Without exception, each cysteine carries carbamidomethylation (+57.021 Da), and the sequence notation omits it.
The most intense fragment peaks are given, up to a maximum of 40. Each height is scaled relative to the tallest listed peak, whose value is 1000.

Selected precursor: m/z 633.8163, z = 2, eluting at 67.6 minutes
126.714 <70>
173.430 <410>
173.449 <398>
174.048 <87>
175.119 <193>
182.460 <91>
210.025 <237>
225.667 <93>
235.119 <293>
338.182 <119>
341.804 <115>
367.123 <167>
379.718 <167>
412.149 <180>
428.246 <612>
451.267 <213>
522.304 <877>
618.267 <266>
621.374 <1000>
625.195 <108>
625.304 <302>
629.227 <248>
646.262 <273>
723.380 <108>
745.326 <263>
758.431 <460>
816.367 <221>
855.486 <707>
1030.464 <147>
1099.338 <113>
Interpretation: (-17.03)-QADNPHVALYR (confidence 0.99)
PTMs: cyclisation to pyroglutamate on the N-terminus
Chemical formula: C56H83N17O17
Mass error: +2.2 ppm
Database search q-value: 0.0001
Species: Mus musculus
Order not shown by the fragments: Q1-N4
Peak labels:
y1: 175.119
y2: 338.182
y3: 451.267
y4: 522.304
y5: 621.374
y6: 758.431
y6²⁺: 379.718
y7: 855.486
y7²⁺: 428.246
b4: 412.149
b6: 646.262
b7: 745.326
b8: 816.367
b6-NH3: 629.227
a6: 618.267
precursor-NH3²⁺: 625.304
internal PH: 235.119

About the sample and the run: organism=Mus musculus. Immunoprecipitation of SLX/SLXL1 from mouse testis lysate followed by mass spectrometry. Testes from wild type, Slx knockout, Slxl1 knockout and double knockout males were compared to identify interacting proteins. Sample conditions: material: testis lysate; treatment: SLX/SLXL1 antibody immunoprecipitation. Digested with trypsin. How were the ions fragmented? By HCD.